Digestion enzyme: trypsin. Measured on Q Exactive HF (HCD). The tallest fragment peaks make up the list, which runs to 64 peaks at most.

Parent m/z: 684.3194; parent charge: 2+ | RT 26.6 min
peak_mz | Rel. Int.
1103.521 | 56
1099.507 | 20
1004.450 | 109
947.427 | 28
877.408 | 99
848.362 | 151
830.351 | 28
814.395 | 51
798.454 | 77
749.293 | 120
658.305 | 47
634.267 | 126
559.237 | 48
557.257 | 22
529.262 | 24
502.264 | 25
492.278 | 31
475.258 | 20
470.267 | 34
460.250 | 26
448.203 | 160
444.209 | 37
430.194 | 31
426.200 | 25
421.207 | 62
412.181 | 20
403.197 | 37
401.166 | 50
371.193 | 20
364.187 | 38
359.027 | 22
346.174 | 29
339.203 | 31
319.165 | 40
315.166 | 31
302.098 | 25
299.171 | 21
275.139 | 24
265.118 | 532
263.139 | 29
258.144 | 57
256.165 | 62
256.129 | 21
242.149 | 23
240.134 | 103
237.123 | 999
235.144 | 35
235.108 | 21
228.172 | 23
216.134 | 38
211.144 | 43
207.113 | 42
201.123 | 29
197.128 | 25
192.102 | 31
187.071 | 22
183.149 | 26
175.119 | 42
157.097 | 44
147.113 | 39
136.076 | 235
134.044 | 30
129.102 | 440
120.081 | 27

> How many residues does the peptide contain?
13 residues long.

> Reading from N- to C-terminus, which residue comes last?
Aspartate, symbol D.

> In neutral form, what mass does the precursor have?
1366.624 Da, i.e. (m/z − 1.00728) × 2.

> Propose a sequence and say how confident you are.
TYVGVVDGEKEGD (almost certain, 99%)

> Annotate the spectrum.
134.044 -> y1+, 448.203 -> y4+, 634.267 -> y6+, 749.293 -> y7+, 848.362 -> y8+, 947.427 -> y9+, 1004.450 -> y10+, 1103.521 -> y11+, 265.118 -> b2+, 364.187 -> b3+, 421.207 -> b4+, 302.098 -> y3-H2O+, 430.194 -> y4-H2O+, 559.237 -> y5-H2O+, 830.351 -> y8-H2O+, 346.174 -> b3-H2O+, 403.197 -> b4-H2O+, 502.264 -> b5-H2O+, 237.123 -> a2+, 129.102 -> int. VG-CO, 157.097 -> int. VG, 187.071 -> int. GE, 235.144 -> int. YV-CO, 240.134 -> int. EK-H2O, 256.165 -> int. VGV, 258.144 -> int. EK, 263.139 -> int. YV, 315.166 -> int. GEK, 371.193 -> int. GVVD, 401.166 -> int. VDGE, 444.209 -> int. GEKE, 136.076 -> imm. Y

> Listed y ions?
y1, y4, y6, y7, y8, y9, y10 and y11.

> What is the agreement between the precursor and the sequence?
Calculated m/z 684.3199 implies an error of -0.7 ppm.